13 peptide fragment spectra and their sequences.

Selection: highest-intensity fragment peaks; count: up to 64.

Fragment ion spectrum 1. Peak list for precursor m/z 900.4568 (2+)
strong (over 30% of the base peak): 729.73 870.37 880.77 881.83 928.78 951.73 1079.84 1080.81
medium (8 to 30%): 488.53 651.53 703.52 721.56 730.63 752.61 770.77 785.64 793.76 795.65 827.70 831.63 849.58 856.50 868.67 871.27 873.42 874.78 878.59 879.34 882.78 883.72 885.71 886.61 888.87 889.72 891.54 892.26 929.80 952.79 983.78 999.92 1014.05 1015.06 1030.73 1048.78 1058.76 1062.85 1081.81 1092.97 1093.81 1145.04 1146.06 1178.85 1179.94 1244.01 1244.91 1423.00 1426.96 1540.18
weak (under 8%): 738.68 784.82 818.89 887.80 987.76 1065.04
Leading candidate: LTYDEVQAQTYLEVK
Estimated probability: 0.99
Competing matches: none in contention
PTMs: none
Matched intensity: 37%
Order not fixed by the main ion series: L1-T2, D4-E5, L12-K15
Peak labels:
- y9, 1079.84
- y8, 951.73
- y9+i, 1080.81
- y7, 880.77
- y8+i, 952.79
- y10, 1178.85
- y13^2, 793.76
- y6, 752.61
- b6, 721.56
- p-H2O^2, 891.54
- b7, 849.58
- y10+i, 1179.94
- b9, 1048.78
- b6-H2O, 703.52
- y5, 651.53
- y4, 488.53
- b7-H2O, 831.63
- b9-H2O, 1030.73
- y12, 1423.00
- y13-H2O^2, 784.82

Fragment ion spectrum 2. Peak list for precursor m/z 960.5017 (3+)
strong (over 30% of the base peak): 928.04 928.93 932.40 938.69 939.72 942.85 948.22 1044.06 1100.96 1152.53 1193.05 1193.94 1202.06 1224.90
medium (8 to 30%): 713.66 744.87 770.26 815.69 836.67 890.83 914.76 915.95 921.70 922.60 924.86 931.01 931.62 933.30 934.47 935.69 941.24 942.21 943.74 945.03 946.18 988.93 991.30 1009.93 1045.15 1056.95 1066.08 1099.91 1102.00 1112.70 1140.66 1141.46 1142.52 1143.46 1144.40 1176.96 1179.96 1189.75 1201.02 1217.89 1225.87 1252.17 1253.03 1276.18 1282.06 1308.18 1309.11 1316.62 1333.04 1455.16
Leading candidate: SSSSEVPVENLVIIGSGPAGYTAAIYAAR
Estimated probability: 0.90
Competing matches: none in contention
PTMs: none
Matched intensity: 19%
Order not fixed by the main ion series: S1-E5, P7-N10, L11-I13, G15-G17, P18-G20, Y21-A24, I25-R29
Peak labels:
- y23^2, 1152.53
- y24^2, 1202.06
- y19^2, 932.40
- y12, 1224.90
- y15^2, 713.66
- y16^2, 770.26
- b24^2, 1144.40
- y12+i, 1225.87
- b20^2, 941.24

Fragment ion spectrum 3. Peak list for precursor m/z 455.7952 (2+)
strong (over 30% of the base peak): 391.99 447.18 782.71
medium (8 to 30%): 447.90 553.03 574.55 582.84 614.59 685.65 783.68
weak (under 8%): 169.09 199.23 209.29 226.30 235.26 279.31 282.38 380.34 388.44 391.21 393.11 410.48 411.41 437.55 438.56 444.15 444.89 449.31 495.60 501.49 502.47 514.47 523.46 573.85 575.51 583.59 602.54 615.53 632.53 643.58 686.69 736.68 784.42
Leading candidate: KPALINVR
Estimated probability: 0.99
Competing matches: none in contention
PTMs: none
Matched intensity: 71%
Order not fixed by the main ion series: N6-V7
Peak labels:
- p-H2O^2, 447.18
- y7, 782.71
- y7^2, 391.99
- y7+i, 783.68
- y6, 685.65
- y5, 614.59
- y6+i, 686.69
- y4, 501.49
- y5+i, 615.53
- y3, 388.44
- b2, 226.30
- y4+i, 502.47
- b4, 410.48
- b7, 736.68

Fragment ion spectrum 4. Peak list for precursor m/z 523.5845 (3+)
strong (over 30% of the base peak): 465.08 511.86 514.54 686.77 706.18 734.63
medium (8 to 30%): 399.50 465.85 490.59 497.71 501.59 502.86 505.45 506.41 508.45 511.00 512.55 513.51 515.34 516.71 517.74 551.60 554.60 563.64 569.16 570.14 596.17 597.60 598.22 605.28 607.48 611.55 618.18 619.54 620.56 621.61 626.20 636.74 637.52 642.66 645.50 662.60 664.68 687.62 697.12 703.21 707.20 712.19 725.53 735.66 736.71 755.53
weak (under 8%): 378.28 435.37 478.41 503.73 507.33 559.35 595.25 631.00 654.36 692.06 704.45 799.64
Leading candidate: TGSDTYFWVHLDK
Estimated probability: 0.99
Competing matches: none in contention
PTMs: none
Matched intensity: 18%
Order not fixed by the main ion series: D4-F7, V9-L11, D12-K13
Peak labels:
- y11^2, 706.18
- y12^2, 734.63
- y10^2, 662.60
- y6^2, 399.50
- y5, 611.55
- b11^2, 654.36

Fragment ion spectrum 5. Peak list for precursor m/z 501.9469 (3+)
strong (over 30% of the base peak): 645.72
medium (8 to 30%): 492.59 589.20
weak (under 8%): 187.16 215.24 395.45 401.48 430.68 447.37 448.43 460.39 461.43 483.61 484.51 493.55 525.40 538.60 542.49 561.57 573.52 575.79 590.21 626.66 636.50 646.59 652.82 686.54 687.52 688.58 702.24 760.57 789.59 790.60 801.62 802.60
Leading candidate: TLITSGIDKGEIEK
Estimated probability: 0.99
Competing matches: none in contention
PTMs: none
Matched intensity: 66%
Order not fixed by the main ion series: T1-L2, T4-D8, K9-K14
Peak labels:
- y12^2, 645.72
- y11^2, 589.20
- b8, 801.62
- a2, 187.16
- b2, 215.24
- b8+i, 802.60

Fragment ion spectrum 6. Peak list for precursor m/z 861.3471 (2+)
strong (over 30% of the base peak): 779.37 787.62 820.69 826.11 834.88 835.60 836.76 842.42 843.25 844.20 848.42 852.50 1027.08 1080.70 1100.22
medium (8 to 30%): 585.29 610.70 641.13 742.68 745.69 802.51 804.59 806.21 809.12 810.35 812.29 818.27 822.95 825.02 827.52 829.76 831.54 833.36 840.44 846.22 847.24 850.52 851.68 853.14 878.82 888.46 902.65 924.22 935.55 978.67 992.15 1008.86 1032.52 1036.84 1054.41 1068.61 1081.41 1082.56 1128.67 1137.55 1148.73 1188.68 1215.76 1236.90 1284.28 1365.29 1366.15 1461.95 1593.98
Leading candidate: KDNESMDDSDYTSSK
Estimated probability: 0.90
Competing matches: none in contention
PTMs: none
Matched intensity: 16%
Order not fixed by the main ion series: D2-S5, M6-D7, S9-D10, Y11-K15
Peak labels:
- p-H2O^2, 852.50
- y7, 787.62
- b7, 820.69
- y8, 902.65
- y5, 585.29
- b8, 935.55
- b10, 1137.55
- b7-H2O, 802.51
- y14, 1593.98
- y10, 1148.73

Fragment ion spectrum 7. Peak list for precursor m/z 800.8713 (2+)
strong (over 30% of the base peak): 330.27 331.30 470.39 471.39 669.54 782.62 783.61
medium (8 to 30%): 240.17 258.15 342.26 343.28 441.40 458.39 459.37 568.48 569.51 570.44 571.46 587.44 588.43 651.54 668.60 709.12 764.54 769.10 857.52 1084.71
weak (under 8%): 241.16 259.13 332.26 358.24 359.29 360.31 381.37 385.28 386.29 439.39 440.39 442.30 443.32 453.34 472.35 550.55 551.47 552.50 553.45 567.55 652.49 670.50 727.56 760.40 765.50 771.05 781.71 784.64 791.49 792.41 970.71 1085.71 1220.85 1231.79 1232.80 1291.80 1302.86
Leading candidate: ALNAM[+15.9949]NLDM[+15.9949]DVAYK
Estimated probability: 0.90
Competing matches: none in contention
PTMs: oxidation on M5 and oxidation on M9
Matched intensity: 7%
Order not fixed by the main ion series: A1-L2, N3-M5, N6-L7, D8-V11, A12-K14
Peak labels:
- y7, 857.52
- y9, 1084.71
- y12^2, 709.12
- a4, 342.26
- y3, 381.37
- y9+i, 1085.71

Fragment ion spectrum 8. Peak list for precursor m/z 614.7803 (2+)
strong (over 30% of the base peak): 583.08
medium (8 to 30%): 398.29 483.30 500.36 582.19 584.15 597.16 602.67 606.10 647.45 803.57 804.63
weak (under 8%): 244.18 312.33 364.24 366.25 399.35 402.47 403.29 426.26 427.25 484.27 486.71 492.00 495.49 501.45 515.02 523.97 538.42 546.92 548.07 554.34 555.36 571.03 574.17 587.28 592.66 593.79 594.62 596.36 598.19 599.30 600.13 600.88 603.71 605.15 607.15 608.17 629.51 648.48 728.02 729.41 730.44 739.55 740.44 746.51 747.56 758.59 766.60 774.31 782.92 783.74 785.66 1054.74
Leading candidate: [-17.0265]-QAGWGVM[+15.9949]TSHR
Estimated probability: 0.99
Competing matches: none in contention
PTMs: cyclisation to pyroglutamate on the N-terminus and oxidation on M7
Matched intensity: 40%
Order not fixed by the main ion series: Q1-A2, G3-W4, H10-R11
Peak labels:
- p-H2O^2, 606.10
- y7, 803.57
- y5, 647.45
- b5, 483.30
- y4, 500.36
- a4, 398.29
- y7+i, 804.63
- y9^2, 523.97
- b4, 426.26
- y3, 399.35
- a6, 554.34
- y6, 746.51
- y5+i, 648.48
- b5+i, 484.27
- y4+i, 501.45
- y6+i, 747.56
- b4+i, 427.25
- y2, 312.33

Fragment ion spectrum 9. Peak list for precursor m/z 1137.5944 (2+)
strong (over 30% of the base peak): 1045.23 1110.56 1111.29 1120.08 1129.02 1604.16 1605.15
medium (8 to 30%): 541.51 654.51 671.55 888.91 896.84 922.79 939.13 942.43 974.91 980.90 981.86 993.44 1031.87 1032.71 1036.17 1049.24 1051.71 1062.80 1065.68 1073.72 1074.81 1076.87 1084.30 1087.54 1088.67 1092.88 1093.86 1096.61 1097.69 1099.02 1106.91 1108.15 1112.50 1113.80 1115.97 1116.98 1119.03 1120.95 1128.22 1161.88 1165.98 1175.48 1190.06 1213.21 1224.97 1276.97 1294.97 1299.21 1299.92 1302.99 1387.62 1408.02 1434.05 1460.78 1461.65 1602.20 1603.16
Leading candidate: QPFGQIPVLENEGLTLFESR
Estimated probability: 0.90
Competing matches: none in contention
PTMs: none
Matched intensity: 31%
Order not fixed by the main ion series: Q1-I6, P7-V8, G13-R20
Peak labels:
- y14, 1604.16
- y14+i, 1605.15
- p-H2O^2, 1129.02
- b6-NH3, 654.51
- y8, 922.79
- y12, 1408.02
- b9, 980.90
- y10, 1165.98
- y11, 1294.97
- b5-NH3, 541.51
- y9, 1051.71
- b9+i, 981.86
- b6, 671.55
- b10-NH3, 1092.88

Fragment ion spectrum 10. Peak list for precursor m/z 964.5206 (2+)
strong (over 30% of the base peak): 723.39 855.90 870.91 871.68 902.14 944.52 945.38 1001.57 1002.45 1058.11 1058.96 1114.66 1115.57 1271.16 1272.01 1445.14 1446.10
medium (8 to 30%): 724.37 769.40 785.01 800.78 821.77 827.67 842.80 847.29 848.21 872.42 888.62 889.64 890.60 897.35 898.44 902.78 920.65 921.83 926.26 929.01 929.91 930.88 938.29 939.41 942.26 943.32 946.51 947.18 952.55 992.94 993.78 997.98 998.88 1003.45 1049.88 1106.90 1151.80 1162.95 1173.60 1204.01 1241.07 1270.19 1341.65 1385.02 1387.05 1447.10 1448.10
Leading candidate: MSPLLSHLNLYDIANVK
Estimated probability: 0.90
Competing matches: none in contention
PTMs: none
Matched intensity: 2%
Order not fixed by the main ion series: M1-S2, P3-K17
Peak labels:
- y15^2, 855.90

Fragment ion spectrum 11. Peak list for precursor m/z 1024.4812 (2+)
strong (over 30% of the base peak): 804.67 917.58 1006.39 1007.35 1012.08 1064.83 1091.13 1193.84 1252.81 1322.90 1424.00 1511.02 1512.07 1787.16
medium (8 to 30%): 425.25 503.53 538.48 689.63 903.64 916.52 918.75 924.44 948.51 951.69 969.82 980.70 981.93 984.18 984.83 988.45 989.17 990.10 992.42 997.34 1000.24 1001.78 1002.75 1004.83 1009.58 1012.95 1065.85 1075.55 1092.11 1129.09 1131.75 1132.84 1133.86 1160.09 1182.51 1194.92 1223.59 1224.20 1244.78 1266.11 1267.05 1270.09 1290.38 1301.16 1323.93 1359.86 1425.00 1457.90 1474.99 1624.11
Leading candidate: NM[+15.9949]YLSTEEFLDSVAGDLK
Estimated probability: 0.99
Competing matches: none in contention
PTMs: oxidation on M2
Matched intensity: 47%
Order not fixed by the main ion series: N1-M2, S12-V13, A14-K18
Peak labels:
- y14, 1511.02
- y9, 917.58
- y10, 1064.83
- y11, 1193.84
- y8, 804.67
- y12, 1322.90
- y14+i, 1512.07
- y13, 1424.00
- y16, 1787.16
- y15, 1624.11
- y11+i, 1194.92
- b9, 1131.75
- y7, 689.63
- y5, 503.53
- y10+i, 1065.85
- b10, 1244.78
- b4, 538.48
- b3, 425.25
- y12+i, 1323.93
- y13+i, 1425.00
- y9+i, 918.75
- b11, 1359.86
- b9+i, 1132.84

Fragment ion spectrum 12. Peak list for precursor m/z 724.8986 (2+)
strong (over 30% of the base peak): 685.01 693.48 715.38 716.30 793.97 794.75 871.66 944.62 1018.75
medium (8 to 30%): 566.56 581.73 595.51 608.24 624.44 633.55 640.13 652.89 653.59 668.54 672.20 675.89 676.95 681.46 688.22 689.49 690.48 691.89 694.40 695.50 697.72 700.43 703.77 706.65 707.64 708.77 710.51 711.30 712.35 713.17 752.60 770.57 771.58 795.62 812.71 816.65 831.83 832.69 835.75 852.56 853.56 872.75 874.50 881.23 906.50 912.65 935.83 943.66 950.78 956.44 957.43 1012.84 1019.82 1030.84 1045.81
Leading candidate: LGFIFTHTISQGK
Estimated probability: 0.99
Competing matches: none in contention
PTMs: none
Matched intensity: 23%
Order not fixed by the main ion series: L1-I4, T8-I9, S10-K13
Peak labels:
- p-H2O^2, 716.30
- y9, 1018.75
- y8, 871.66
- y9+i, 1019.82
- y7, 770.57
- y6, 633.55
- y8+i, 872.75
- b9, 1030.84
- b7, 816.65
- y7+i, 771.58

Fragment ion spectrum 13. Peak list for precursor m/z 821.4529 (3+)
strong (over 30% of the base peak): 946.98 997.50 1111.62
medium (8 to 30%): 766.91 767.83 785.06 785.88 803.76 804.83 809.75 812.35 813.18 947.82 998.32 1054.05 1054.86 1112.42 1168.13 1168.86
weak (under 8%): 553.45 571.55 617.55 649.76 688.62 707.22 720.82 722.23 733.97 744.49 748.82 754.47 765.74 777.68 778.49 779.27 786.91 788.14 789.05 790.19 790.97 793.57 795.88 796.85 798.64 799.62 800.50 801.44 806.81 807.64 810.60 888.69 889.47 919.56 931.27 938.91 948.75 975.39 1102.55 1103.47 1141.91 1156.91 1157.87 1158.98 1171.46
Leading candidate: KIDLTPAQNALRPLQDAANSVAR
Estimated probability: 0.90
Competing matches: none in contention
PTMs: none
Matched intensity: 29%
Order not fixed by the main ion series: K1-D3, P6-L14, Q15-R23
Peak labels:
- y18^2, 946.98
- y19^2, 997.50
- y20^2, 1054.05
- b14^2, 766.91

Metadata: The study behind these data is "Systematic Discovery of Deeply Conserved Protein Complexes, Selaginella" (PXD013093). Organism: Selaginella moellendorffii. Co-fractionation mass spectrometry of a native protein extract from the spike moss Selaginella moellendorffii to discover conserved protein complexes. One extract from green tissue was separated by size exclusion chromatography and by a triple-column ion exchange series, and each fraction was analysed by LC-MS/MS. enzyme=trypsin. The spectra were recorded on Orbitrap Fusion Lumos. Fragment m/z values are accurate only to about 0.5.